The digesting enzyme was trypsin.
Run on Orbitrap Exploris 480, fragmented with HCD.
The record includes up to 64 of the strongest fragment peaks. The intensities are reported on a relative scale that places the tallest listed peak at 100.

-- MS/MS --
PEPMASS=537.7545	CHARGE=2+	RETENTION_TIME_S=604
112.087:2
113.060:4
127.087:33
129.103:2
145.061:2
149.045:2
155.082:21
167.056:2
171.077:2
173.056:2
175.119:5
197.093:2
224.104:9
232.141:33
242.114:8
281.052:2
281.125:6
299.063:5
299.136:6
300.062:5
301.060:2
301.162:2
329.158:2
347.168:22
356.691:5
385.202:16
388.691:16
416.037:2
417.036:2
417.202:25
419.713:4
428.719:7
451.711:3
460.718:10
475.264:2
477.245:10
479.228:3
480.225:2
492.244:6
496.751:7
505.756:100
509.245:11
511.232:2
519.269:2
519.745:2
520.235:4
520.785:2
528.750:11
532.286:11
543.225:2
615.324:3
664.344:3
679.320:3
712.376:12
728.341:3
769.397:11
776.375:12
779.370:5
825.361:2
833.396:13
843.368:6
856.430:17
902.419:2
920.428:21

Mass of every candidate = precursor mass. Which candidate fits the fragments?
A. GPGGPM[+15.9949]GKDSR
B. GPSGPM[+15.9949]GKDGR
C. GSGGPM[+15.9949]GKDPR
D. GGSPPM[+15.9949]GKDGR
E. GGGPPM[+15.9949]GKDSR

Option B.

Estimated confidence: 0.95
Ions assigned:
ion	m/z
imm(R-NH3)	112.087
a2	127.087
internal-SG	145.061
b2	155.082
internal-DG	173.056
y1	175.119
b3-H2O	224.104
y2	232.141
b3	242.114
b4-H2O	281.125
b4	299.136
y3-H2O	329.158
y3	347.168
y7-CH4SO^2	356.691
y8-CH4SO^2	385.202
y7^2	388.691
y8^2	417.202
y9-CH4SO^2	428.719
y9-H2O^2	451.711
y9^2	460.718
y4	475.264
y10-CH4SO^2	477.245
b6-CH4SO	479.228
p-CH4SO^2	505.756
y10^2	509.245
p-H2O^2	528.750
y5	532.286
b6	543.225
y6-CH4SO	615.324
b8-CH4SO	664.344
y6	679.320
y7-CH4SO	712.376
b8	728.341
y8-CH4SO	769.397
y7	776.375
b9-CH4SO	779.370
b9-H2O	825.361
y8	833.396
b9	843.368
y9-CH4SO	856.430
y9-H2O	902.419
y9	920.428